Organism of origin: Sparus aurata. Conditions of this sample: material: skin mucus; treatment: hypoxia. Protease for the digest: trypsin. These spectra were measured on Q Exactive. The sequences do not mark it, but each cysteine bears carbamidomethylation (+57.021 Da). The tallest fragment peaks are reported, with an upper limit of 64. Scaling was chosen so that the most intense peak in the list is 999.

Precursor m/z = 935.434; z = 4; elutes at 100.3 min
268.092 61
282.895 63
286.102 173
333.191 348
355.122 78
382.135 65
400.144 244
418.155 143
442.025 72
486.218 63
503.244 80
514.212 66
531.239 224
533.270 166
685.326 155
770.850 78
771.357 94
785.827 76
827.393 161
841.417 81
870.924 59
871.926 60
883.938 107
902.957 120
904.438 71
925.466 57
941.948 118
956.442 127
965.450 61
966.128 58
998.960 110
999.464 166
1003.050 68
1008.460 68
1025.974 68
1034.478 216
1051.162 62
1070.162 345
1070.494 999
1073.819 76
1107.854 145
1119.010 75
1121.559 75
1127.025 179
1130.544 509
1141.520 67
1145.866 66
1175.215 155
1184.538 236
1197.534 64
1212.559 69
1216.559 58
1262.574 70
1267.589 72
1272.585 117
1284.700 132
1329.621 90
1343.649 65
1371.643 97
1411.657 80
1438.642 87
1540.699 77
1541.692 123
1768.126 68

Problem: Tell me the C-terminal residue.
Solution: Residue: lysine (K).

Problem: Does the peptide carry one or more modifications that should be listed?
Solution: Yes, it bears deamidation on N14.

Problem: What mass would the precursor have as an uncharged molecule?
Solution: Subtract 1.00728 from the m/z and multiply the result by 4: 3737.707 Da.

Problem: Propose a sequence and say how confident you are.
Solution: DTSNIGQERVDGVN[+0.9840]GQADDLIESGHPENASVAEWK
Probability: 95%

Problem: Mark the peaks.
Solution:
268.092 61 ?
282.895 63 ?
286.102 173 b_3-H2O
333.191 348 y_2
355.122 78 ?
382.135 65 ?
400.144 244 b_4-H2O
418.155 143 b_4
442.025 72 ?
486.218 63 ?
503.244 80 a_5
514.212 66 b_5-NH3
531.239 224 b_5
533.270 166 y_4
685.326 155 ?
770.850 78 y_14(2+)
771.357 94 y_14(2+) 13C
785.827 76 ?
827.393 161 y_15(2+)
841.417 81 ?
870.924 59 ?
871.926 60 ?
883.938 107 y_16(2+)
902.957 120 ?
904.438 71 y_8
925.466 57 ?
941.948 118 ?
956.442 127 ?
965.450 61 y_27(3+)
966.128 58 ?
998.960 110 y_18(2+)
999.464 166 y_18(2+) 13C
1003.050 68 ?
1008.460 68 y_28(3+)
1025.974 68 y_19-NH3(2+)
1034.478 216 y_19(2+)
1051.162 62 y_29(3+)
1070.162 345 y_30(3+)
1070.494 999 y_30(3+) 13C
1073.819 76 ?
1107.854 145 y_31(3+)
1119.010 75 ?
1121.559 75 ?
1127.025 179 y_21(2+)
1130.544 509 y_10
1141.520 67 ?
1145.866 66 y_32(3+)
1175.215 155 ?
1184.538 236 y_22(2+)
1197.534 64 b_11-H2O
1212.559 69 ?
1216.559 58 ?
1262.574 70 y_24(2+)
1267.589 72 y_11
1272.585 117 b_12
1284.700 132 ?
1329.621 90 ?
1343.649 65 a_13
1371.643 97 b_13
1411.657 80 y_13
1438.642 87 ?
1540.699 77 y_14
1541.692 123 y_14 13C
1768.126 68 ?

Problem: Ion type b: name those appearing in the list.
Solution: b4, b5, b12 and b13.

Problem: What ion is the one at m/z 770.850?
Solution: m/z 770.850, ion y_14(2+), the last 14 residues (ESGHPENASVAEWK), charge 2+.

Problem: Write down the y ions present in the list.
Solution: y2, y4, y8, y10, y11, y13, y14, y15, y16, y18, y19, y21, y22, y24, y27, y28, y29, y30, y31 and y32.